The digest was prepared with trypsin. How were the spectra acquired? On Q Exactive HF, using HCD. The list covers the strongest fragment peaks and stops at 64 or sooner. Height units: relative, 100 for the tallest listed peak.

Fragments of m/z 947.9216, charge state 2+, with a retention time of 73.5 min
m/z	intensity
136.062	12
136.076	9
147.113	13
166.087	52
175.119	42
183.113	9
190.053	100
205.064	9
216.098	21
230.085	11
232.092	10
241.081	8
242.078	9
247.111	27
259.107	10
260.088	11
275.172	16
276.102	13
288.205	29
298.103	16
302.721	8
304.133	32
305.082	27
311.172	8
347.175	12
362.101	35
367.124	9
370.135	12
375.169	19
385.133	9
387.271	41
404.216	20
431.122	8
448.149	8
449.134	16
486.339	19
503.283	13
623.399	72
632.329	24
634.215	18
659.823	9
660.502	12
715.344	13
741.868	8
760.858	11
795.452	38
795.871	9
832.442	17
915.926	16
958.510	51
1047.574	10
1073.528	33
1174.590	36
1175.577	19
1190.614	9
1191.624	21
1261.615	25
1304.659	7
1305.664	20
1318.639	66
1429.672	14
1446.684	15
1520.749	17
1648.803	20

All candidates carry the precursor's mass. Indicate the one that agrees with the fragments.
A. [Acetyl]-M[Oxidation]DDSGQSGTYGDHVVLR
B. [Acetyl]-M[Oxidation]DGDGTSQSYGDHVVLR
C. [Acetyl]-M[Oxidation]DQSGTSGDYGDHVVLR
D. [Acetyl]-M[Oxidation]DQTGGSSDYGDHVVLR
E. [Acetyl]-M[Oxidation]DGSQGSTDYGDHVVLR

Choice E ([Acetyl]-M[Oxidation]DGSQGSTDYGDHVVLR).

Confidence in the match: 0.99
Interpreted peaks:
190.053,b1
623.399,y5
1318.639,y12
958.510,y8
175.119,y1
387.271,y3
795.452,y7
1174.590,y10
362.101,b3
1073.528,y9
288.205,y2
305.082,b2
1261.615,y11
216.098,internal-SQ
486.339,y4
634.215,b6
449.134,b4
298.103,b3-CH4SO
1446.684,y13
1429.672,y13-NH3
715.344,y13-NH3^2
260.088,internal-DGS
242.078,internal-DGS-H2O
136.076,imm(Y)
385.133,b4-CH4SO
795.871,y15^2
659.823,y12^2
241.081,b2-CH4SO
431.122,b4-H2O
Further peaks fit a co-eluting peptide: VM[Oxidation]GASQNGSTITVEVEGAK (2+), giving y1 147.113, b2 247.111, y3 275.172, b3 304.133, b4 375.169, y4 404.216, y5 503.283, y6 632.329, y8 832.442